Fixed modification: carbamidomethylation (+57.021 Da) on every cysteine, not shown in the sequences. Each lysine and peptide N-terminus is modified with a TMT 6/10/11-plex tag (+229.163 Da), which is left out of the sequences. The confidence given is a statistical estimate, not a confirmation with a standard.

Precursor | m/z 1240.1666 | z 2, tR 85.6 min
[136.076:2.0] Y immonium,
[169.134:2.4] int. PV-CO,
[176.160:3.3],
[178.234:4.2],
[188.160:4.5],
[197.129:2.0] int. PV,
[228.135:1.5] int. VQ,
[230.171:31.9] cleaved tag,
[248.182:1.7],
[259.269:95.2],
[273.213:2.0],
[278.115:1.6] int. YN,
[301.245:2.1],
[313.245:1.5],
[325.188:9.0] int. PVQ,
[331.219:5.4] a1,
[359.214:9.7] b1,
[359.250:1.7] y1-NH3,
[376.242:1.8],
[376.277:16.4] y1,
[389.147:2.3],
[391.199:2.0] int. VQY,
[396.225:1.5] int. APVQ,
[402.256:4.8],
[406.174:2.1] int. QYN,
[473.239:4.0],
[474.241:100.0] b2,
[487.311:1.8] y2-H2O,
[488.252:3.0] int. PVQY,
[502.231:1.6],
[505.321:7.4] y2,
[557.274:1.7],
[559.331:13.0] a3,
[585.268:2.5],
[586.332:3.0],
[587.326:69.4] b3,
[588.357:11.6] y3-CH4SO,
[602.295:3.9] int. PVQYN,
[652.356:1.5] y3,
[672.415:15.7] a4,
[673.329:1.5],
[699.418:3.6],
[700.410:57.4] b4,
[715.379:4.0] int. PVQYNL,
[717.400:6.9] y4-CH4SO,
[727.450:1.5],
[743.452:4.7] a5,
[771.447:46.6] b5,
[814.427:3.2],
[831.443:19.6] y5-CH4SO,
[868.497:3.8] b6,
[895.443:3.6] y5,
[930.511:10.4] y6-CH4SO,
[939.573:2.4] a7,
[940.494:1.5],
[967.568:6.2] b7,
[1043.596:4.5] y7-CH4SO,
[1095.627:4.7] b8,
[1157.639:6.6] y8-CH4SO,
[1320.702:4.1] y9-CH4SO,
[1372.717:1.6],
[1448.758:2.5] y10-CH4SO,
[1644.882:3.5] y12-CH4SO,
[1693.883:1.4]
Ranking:
1. EDLIAPVQYNLVNEM(+15.99)EK	0.99
Modified residues: oxidation on M15; Mass error: +4.2 ppm; Explained intensity: 77%; Cleavages seen: 12 of 16; Organism: Bacillus subtilis; Residues whose order the peaks leave open: Y9-V12, N13-E14

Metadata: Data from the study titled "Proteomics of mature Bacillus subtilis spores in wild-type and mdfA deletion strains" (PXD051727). The sample was taken from Bacillus subtilis PY79. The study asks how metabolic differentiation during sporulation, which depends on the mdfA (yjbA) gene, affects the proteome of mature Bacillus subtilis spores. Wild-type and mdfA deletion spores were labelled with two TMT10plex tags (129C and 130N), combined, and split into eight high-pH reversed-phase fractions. Experimental condition: strain: PY79; material: mature spores; extract: high pH reversed-phase peptide fraction; fraction: 3. Cleaved with trypsin. The peptides were measured on Orbitrap Fusion.